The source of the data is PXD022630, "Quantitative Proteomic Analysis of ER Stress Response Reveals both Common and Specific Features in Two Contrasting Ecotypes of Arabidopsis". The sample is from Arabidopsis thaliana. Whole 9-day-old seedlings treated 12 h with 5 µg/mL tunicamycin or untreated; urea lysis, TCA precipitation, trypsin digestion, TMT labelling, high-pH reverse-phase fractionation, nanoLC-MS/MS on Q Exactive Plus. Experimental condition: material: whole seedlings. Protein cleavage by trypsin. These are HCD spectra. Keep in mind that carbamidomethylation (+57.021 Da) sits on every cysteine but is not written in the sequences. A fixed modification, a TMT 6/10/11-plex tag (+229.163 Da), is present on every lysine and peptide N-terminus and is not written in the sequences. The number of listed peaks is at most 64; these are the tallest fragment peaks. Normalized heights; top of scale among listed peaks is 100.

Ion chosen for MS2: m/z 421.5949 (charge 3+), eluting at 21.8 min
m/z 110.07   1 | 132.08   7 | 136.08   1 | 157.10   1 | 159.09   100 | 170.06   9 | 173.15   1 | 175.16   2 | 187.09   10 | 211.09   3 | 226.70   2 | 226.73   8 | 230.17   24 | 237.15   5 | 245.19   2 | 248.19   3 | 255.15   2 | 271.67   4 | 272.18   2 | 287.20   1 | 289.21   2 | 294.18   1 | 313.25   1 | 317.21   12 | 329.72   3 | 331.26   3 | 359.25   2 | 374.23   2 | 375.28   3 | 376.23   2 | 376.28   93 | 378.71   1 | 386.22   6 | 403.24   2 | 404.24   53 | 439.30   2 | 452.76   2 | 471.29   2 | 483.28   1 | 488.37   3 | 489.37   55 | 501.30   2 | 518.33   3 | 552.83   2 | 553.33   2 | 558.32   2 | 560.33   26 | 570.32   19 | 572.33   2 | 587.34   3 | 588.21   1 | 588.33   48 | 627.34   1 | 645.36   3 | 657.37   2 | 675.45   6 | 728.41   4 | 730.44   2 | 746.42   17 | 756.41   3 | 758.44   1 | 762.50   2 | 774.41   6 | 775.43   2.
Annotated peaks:
159.09	Imm-W
230.17	cleaved tag
245.19	y2(2+)
289.21	a1
317.21	b1
329.72	y3-17(2+)
359.25	y1-17
376.28	y1
404.24	b2
483.28	b3-18
489.37	y2
501.30	b3
560.33	a4
570.32	b4-18
588.33	b4
675.45	y3
746.42	a5
756.41	b5-18
774.41	b5
775.43	b5 isotope
Ranking:
#1 SSPSWLK | high
Modifications: only the fixed ones
Precursor mass error: +15.2 ppm
Backbone bonds with an ion: 6 of 6
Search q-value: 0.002
Order taken from the database: none